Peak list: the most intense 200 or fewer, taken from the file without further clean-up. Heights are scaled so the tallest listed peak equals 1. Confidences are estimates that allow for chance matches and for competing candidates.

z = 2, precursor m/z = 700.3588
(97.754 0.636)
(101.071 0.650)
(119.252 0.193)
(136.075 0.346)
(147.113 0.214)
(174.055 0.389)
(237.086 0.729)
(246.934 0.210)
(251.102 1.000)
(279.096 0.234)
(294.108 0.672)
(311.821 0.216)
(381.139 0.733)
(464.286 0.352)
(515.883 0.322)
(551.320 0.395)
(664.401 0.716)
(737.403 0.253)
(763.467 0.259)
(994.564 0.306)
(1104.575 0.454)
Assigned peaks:
y1 +K 147.113
y4 +GFL 464.286
y5 +S 551.320
y6 +I 664.401
y7 +V 763.467
b2 +DY 279.096
a2 251.102
imm(Q) 101.071
imm(Y) 136.075
Suggested sequence: DYQETVISGFLK 99%
Modified residues: none; Formula: C64H98N14O21; Theoretical neutral mass: 1398.7031 Da; Mass error: -0.0 ppm; Intensity explained: 45%; Bond coverage: 6 of 11; From protein: N-succinylornithine carbamoyltransferase (argF', A0A1M5MEM3); Location: 129-140; Organism: Flavobacterium johnsoniae; Measured neutral mass: 1398.703 Da

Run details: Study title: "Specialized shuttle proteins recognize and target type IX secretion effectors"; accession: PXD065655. The sample under study is from Flavobacterium johnsoniae. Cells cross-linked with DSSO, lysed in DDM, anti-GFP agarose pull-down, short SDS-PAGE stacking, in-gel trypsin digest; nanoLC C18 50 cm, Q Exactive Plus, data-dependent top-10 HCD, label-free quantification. Experimental condition: strain: CJ1827 (streptomycin-resistant derivative of ATCC 17061); material: cell lysate; medium: Casitone Yeast Extract (CYE); extract: anti-GFP co-immunoprecipitation after DSSO cross-linking. For digestion, trypsin was used. Spectra were acquired on Q Exactive Plus. Fragment peaks have been charge-reduced to 1+ wherever their charge could be determined.